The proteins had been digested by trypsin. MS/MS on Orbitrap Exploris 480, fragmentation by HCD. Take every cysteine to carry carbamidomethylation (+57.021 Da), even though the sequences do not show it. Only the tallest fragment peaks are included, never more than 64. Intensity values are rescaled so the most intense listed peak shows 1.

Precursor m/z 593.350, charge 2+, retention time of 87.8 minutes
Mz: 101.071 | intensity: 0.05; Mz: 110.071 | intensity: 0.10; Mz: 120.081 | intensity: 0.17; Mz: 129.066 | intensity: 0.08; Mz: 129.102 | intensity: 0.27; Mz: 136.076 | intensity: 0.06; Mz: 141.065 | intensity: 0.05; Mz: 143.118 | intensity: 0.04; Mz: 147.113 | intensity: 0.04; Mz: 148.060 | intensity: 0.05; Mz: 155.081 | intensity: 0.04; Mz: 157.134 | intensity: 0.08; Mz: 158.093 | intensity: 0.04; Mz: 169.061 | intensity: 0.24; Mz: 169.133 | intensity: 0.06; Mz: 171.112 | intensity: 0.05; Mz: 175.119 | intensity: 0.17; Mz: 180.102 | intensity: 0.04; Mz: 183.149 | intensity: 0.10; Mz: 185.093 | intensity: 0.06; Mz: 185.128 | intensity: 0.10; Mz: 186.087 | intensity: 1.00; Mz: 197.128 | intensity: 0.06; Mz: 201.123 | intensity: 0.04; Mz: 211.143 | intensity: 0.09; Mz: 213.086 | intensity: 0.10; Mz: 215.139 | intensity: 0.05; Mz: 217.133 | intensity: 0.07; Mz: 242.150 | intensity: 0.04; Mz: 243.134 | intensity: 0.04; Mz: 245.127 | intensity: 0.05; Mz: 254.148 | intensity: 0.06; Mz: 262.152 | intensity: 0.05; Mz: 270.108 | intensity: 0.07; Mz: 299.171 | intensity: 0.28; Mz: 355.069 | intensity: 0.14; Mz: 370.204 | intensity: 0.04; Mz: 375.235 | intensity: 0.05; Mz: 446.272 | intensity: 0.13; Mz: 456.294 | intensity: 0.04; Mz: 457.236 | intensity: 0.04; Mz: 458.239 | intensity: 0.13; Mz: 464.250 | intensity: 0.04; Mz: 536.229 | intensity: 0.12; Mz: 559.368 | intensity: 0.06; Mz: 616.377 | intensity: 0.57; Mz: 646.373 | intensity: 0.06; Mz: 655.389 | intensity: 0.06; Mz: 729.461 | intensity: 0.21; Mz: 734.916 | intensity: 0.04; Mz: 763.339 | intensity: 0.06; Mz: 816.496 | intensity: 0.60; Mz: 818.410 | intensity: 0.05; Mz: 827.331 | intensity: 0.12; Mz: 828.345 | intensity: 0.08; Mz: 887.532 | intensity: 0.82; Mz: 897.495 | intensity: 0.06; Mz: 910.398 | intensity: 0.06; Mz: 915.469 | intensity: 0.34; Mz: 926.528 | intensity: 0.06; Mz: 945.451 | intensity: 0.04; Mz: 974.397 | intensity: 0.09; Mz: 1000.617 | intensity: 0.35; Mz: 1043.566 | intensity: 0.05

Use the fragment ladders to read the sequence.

The 2+ precursor ion, m/z 593.350, has neutral mass 1184.685 Da.

y series, read from the C-terminus, beginning at water plus a proton (19.018):
y1 175.119: +156.101 = R
y2 262.152: +87.033 = S
y3 375.235: +113.083 = L/I
y4 446.272: +71.037 = A
y6 616.377: +170.105 = a gap that may be A + V, or G + L/I (this step gives no order)
y7 729.461: +113.084 = L/I
y8 816.496: +87.035 = S
y9 887.532: +71.036 = A
y10 1000.617: +113.085 = L/I
Between the last y ion and the whole peptide (MH+): 185.08 = a gap that may be A + N, or G + Q (this step gives no order)

b-ion series, N-terminus onward, starting at 1.007 (a proton):
b2 186.087: +185.080 = a gap that may be A + N, or G + Q (this step gives no order)
b3 299.171: +113.084 = L/I
b4 370.204: +71.033 = A
b5 457.236: +87.032 = S

The steps fix [185.080 Da]LASL[170.105 Da]ALSR, where a mass stands for residues that they leave open. L is written for L/I.

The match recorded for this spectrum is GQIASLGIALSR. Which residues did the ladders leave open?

185.080: GQ, 185.080 by calculation
170.105: GI, 170.106 by calculation
Peptide mass: 1184.688 Da (calculated).

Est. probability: 0.99
Explained peaks: y1 175.119, y2 262.152, y3 375.235, y4 446.272, y6 616.377, y7 729.461, y8 816.496, y9 887.532, y10 1000.617, b2 186.087, b3 299.171, b4 370.204, b5 457.236, y2-NH3 245.127, b2-NH3 169.061, a2 158.093, int. LG-CO 143.118, int. IA-CO 157.134, int. LG 171.112, int. IA 185.128, int. SL 201.123, int. QI 242.150, immonium Q 101.071